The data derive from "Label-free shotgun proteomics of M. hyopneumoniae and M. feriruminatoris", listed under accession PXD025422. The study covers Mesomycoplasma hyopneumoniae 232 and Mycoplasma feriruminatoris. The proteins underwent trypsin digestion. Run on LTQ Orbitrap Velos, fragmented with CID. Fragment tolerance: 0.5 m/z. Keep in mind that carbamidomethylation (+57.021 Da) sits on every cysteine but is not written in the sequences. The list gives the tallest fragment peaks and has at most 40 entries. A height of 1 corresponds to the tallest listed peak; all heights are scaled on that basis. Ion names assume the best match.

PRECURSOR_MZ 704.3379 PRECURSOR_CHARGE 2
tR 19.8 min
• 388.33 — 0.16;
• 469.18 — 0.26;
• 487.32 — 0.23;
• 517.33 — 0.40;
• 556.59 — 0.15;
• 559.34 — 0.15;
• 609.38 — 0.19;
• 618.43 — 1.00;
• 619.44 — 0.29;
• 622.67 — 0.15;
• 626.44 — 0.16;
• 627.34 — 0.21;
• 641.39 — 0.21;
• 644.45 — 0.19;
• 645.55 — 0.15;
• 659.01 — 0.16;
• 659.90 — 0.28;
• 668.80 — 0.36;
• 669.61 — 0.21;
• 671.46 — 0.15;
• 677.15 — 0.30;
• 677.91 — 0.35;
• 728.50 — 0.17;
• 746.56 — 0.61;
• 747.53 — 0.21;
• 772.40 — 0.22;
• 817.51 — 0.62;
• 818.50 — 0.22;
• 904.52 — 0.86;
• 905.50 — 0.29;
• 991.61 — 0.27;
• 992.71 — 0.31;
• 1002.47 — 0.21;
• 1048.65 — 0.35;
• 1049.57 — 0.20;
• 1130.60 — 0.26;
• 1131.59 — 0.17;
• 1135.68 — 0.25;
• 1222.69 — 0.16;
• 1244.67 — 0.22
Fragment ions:
- 388.33: y3
- 517.33: y4
- 618.43: y5
- 746.56: y6
- 817.51: y7
- 904.52: y8
- 991.61: y9
- 1048.65: y10
- 1135.68: y11
- 1222.69: y12
- 728.50: y6-H2O
- 644.45: b8-H2O
- 772.40: b9-H2O
- 1002.47: b11-H2O
- 1130.60: b12-H2O
- 1244.67: b13-NH3
- 487.32: b6-NH3 or y9-H2O++
- 619.44: y5 13C
- 747.53: y6 13C
- 818.50: y7 13C
- 905.50: y8 13C
- 1049.57: y10 13C
- 1131.59: b12-H2O 13C
Sequence: QGSSGSSAQTEQIK
Match confidence: 99%
Chemical formula: C55H94N18O25 | Intensity explained: 67% | Bonds covered: 10 of 13 | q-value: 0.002 | Protein: P146 adhesin like-protein, p97 paralog (p146, Q5ZZM3) | Taxon: Mesomycoplasma hyopneumoniae | Measured neutral mass: 1406.661 Da | Order not fixed by the main ion series: Q1-G2, Q12-K14